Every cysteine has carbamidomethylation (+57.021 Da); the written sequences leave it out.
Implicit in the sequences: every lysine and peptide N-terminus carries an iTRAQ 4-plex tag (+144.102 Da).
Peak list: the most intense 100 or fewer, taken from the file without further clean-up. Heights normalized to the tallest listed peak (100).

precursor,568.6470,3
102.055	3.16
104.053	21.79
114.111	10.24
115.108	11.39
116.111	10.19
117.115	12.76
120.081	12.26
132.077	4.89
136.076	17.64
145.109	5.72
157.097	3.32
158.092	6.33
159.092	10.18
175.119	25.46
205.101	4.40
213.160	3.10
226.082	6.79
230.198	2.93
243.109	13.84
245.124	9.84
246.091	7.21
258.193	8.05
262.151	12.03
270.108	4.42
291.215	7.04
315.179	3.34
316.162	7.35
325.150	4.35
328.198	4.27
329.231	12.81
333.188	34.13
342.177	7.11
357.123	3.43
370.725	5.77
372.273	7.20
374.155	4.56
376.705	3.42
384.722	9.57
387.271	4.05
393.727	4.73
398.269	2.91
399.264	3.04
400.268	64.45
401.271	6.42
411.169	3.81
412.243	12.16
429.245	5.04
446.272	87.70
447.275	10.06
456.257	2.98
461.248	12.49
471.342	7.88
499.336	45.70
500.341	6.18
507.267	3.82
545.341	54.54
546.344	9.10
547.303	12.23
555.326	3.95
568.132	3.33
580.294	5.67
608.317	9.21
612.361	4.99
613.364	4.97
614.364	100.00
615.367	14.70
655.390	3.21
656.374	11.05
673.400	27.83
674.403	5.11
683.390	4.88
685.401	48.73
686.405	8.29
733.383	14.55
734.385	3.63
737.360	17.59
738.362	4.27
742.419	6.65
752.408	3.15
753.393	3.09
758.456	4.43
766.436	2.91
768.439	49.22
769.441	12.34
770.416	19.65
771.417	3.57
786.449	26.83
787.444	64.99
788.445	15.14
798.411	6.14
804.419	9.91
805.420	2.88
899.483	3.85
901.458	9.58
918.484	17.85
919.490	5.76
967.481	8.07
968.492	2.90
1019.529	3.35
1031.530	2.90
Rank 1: LAAVDATMNQVLASR (prob. 0.99)
PTMs: only the fixed ones | Monoisotopic mass: 1702.9158 Da | Bonds covered: 14 of 14 | Species: Mus musculus | Measured neutral mass: 1702.919 Da | Residues the ladder does not order: none
Fragment assignments:
104.053 immonium M
114.111 reporter ion
115.108 reporter ion
116.111 reporter ion
117.115 reporter ion
145.109 whole tag
158.092 y1-NH3
175.119 y1
213.160 int(VL)
230.198 a1
243.109 int(NQ)
245.124 y2-NH3
246.091 int(MN)
258.193 b1
262.151 y2
315.179 y3-H2O
316.162 y3-NH3
328.198 y6-H2O^2
329.231 b2
333.188 y3
342.177 int(NQV)
372.273 a3
400.268 b3
401.271 b3 isotope
429.245 y4-NH3
446.272 y4
447.275 y4 isotope
471.342 a4
499.336 b4
500.341 b4 isotope
545.341 y5
546.344 y5 isotope
614.364 b5
615.367 b5 isotope
655.390 y6-H2O
656.374 y6-NH3
673.400 y6
674.403 y6 isotope
685.401 b6
686.405 b6 isotope
758.456 a7
768.439 b7-H2O
769.441 b7-H2O isotope
770.416 y7-NH3
771.417 y7-NH3 isotope
786.449 b7
787.444 y7
788.445 y7 isotope
899.483 b8-H2O
901.458 y8-NH3
918.484 y8
919.490 y8 isotope
1019.529 y9
1031.530 b9

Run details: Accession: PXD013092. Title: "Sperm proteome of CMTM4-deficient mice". The analysed material came from Mus musculus. Protease used: trypsin. What were the spectra measured on? Q Exactive.